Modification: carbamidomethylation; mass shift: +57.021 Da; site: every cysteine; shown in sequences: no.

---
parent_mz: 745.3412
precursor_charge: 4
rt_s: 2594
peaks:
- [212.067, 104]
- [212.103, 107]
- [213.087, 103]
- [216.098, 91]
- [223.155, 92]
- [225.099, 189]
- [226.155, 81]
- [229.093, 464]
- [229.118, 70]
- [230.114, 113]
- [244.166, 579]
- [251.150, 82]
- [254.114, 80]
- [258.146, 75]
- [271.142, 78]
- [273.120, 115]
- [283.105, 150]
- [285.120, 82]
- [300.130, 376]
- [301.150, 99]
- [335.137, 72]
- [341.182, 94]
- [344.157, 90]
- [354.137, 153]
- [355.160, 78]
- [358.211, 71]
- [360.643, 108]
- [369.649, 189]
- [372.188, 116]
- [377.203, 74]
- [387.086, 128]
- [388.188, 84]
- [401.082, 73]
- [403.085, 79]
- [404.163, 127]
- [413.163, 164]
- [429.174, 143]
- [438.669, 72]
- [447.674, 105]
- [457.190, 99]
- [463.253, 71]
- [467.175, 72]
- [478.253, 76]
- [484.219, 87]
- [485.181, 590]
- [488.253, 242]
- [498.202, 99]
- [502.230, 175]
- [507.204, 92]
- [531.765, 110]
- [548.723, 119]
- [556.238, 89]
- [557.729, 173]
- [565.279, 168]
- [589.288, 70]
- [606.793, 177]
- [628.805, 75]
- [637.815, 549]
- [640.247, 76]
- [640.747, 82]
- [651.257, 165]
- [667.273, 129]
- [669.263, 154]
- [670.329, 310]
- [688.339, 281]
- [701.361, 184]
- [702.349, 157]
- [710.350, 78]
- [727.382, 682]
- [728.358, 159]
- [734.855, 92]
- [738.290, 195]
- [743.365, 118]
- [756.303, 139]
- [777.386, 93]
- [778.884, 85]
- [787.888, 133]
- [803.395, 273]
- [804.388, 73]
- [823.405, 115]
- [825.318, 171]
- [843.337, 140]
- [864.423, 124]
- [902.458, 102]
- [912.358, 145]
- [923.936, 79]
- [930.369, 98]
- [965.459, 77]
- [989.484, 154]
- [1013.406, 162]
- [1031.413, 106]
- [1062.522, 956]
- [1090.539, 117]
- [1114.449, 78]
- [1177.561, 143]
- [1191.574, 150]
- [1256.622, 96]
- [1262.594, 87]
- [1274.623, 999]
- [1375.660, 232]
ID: HSEMPSSSSTTNSAAQTPSTSVTHSTTEK, probability 99%
Modified residues: none; Chemical formula: C118H192N36O52S; Calculated mass: 2977.3207 Da; Matched intensity: 52%; Species: Caenorhabditis elegans; Order not fixed by the main ion series: H1-S2, P5-S6, N12-S13, A15-Q16, T27-K29
Peak labels: 212.10: int QT-H2O; 216.10: int TN; 225.10: b2; 230.11: int QT; 258.15: y2-H2O; 271.14: int AAQ; 273.12: int NSA; 301.15: int AQT; 335.14: b6^2; 344.16: int NSAA; 354.14: b3; 369.65: b7-H2O^2; 372.19: int AAQT; 377.20: y3; 413.16: b8-H2O^2; 457.19: a4; 467.18: b4-H2O; 478.25: y4; 485.18: b4; 507.20: b10-H2O^2; 557.73: b11-H2O^2; 565.28: y5; 589.29: y11^2; 628.81: y12-H2O^2; 637.82: y12^2; 651.26: b6-H2O; 667.27: b13^2; 669.26: b6; 688.34: y13^2; 702.35: y6; 738.29: b7-H2O; 743.37: y14-H2O^2; 756.30: b7; 778.88: y15-H2O^2; 787.89: y15^2; 803.40: y7; 823.41: y16^2; 825.32: b8-H2O; 843.34: b8; 902.46: y8; 912.36: b9-H2O; 923.94: y18^2; 930.37: b9; 965.46: y19-H2O^2; 989.48: y9; 1013.41: b10-H2O; 1031.41: b10; 1090.54: y10; 1114.45: b11-H2O; 1177.56: y11; 1256.62: y12-H2O; 1274.62: y12; 1375.66: y13

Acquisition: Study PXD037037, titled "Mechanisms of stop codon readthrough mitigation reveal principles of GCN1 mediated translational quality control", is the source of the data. Organisms in this study: Caenorhabditis elegans and Homo sapiens. Enzymatic digestion was performed using trypsin. The spectra come from Q Exactive HF, and fragmentation was by HCD.